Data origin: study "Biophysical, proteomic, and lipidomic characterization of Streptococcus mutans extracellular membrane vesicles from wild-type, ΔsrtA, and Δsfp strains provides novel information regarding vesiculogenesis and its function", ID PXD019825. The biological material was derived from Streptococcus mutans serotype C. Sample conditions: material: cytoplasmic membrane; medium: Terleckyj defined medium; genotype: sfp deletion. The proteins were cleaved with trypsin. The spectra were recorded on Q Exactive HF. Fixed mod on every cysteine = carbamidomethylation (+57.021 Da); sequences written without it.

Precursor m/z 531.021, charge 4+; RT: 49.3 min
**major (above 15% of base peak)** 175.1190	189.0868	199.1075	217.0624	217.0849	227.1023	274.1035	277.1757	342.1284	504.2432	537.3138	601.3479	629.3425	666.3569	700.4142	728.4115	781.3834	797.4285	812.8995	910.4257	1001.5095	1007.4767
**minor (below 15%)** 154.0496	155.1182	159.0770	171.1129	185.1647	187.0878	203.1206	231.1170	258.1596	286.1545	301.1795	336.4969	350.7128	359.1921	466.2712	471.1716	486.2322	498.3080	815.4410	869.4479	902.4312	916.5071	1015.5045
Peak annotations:
175.1190 y1 +R
537.3138 y4 +AYK
666.3569 y5 +E
781.3834 y6 +D
910.4257 y7 +E
1007.4767 y8 +P
504.2432 y8²⁺
336.4969 y8³⁺
498.3080 b4
629.3425 b5 +M
728.4115 b6 +V
815.4410 b7 +S
1001.5095 b9 +EG
797.4285 b7-H2O
185.1647 a2
601.3479 a5
700.4142 a6
171.1129 internal-GL
199.1075 internal-PE-CO
203.1206 internal-MV-CO
227.1023 internal-PE
231.1170 internal-MV
274.1035 internal-SEG
342.1284 internal-PED
471.1716 internal-PEDE
Rank 1: VLREMVSEGLPEDEAYKR
P(correct): 99%
PTMs: none
Monoisotopic mass: 2120.0572 Da
Intensity explained: 76%
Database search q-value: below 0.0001
Residues whose order the peaks leave open: V1-E4, E8-G9, A15-K17